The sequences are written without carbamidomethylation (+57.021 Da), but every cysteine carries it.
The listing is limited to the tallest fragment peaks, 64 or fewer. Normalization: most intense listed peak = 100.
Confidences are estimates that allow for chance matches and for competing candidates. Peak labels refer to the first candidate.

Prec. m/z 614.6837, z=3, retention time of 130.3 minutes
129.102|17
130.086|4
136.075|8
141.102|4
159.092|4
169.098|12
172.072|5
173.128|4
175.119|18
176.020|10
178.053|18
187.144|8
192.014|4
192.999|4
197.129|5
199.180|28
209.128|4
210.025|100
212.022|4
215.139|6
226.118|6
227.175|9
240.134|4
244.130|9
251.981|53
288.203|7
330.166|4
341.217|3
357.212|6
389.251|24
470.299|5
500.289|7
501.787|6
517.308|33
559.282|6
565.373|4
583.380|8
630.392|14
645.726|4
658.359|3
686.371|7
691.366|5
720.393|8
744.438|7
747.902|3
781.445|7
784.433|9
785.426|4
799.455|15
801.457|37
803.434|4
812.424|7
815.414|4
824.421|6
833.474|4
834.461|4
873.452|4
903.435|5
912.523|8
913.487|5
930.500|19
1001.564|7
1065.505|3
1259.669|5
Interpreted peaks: {"172.072": "GN internal", "175.119": "y1", "187.144": "TL-CO internal", "197.129": "TL-H2O internal", "199.180": "a2", "215.139": "TL internal", "227.175": "b2", "244.130": "DK internal", "288.203": "y2", "330.166": "ISE internal", "357.212": "LDK internal", "389.251": "y3", "470.299": "b4", "517.308": "y4", "565.373": "b5-H2O", "583.380": "b5", "630.392": "y5", "744.438": "y6", "781.445": "b7-H2O", "784.433": "y7-NH3", "799.455": "b7", "801.457": "y7", "834.461": "b15^2", "930.500": "y8", "1259.669": "y11"}
Sequences that fit:
#1 LLDKISELEGNLQTLR (firm, 99%)
Precursor mass error: +1.9 ppm
Matched intensity: 44%
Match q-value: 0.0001
Source protein: Neurabin-2 (Ppp1r9b, Q6R891)
Taxon: Mus musculus
Precursor neutral mass: 1841.029 Da
Order taken from the database: D3-K4, S6-E7

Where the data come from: The sample was obtained from Mus musculus. Recorded for this sample: material: embryonic stem cells; genotype: Usp7 knockout; treatment: anti-USP7 immunoprecipitation; extract: USP7 immunoprecipitate. Proteins were digested with trypsin. Measured on Q Exactive Plus.